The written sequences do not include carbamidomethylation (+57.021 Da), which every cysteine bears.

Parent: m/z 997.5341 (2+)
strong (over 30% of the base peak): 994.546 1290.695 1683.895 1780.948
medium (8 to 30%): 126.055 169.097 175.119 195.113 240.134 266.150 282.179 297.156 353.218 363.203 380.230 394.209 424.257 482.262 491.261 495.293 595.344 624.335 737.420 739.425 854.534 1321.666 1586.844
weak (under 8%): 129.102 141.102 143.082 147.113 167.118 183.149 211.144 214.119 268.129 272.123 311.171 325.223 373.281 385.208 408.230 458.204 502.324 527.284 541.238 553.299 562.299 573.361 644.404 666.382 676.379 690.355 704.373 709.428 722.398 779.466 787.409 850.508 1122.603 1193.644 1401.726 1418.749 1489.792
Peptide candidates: {"AAAPPPAQPAQPSAPPAWLR": "99%"}
Modifications: none
Formula: C92H140N26O24
Theoretical neutral mass: 1993.0534 Da
Precursor error: +0.1 ppm
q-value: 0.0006
Protein match: Protein transport protein Sec31A isoform X1 (LOC118271775, A0A9R0D7X8)
Precursor neutral mass: 1993.054 Da
Order not fixed by the main ion series: P12-A14, P15-L19
Peak annotations: 175.119 = y1, 739.425 = y6, 994.546 = y9, 1122.603 = y10, 1193.644 = y11, 1290.695 = y12, 1418.749 = y13, 1489.792 = y14, 1586.844 = y15, 1683.895 = y16, 1780.948 = y17, 143.082 = b2, 214.119 = b3, 311.171 = b4, 704.373 = b8, 722.398 = y6-NH3, 1401.726 = y13-NH3, 676.379 = a8, 141.102 = int. AP-CO, 167.118 = int. PP-CO, 169.097 = int. AP, 195.113 = int. PP, 240.134 = int. AAP, 266.150 = int. APP, 297.156 = int. PAQ, 363.203 = int. APPP, 394.209 = int. PPAQ, 491.261 = int. PPPAQ, 562.299 = int. PPAQPA

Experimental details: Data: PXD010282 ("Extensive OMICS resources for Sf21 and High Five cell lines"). Species in the dataset: Spodoptera frugiperda and Trichoplusia ni. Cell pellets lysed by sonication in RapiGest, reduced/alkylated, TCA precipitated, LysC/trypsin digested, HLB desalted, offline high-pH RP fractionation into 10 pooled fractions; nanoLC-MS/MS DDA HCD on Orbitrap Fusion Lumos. Experimental condition: strain: Sf21; material: cells; extract: tryptic peptides, high pH reversed-phase prefractionated; method: MaxQuant Andromeda peak list, HCD FTMS. Enzyme used for proteolysis: trypsin. Peaks come from MaxQuant's processed lists, in which most multiply charged fragments are given as 1+.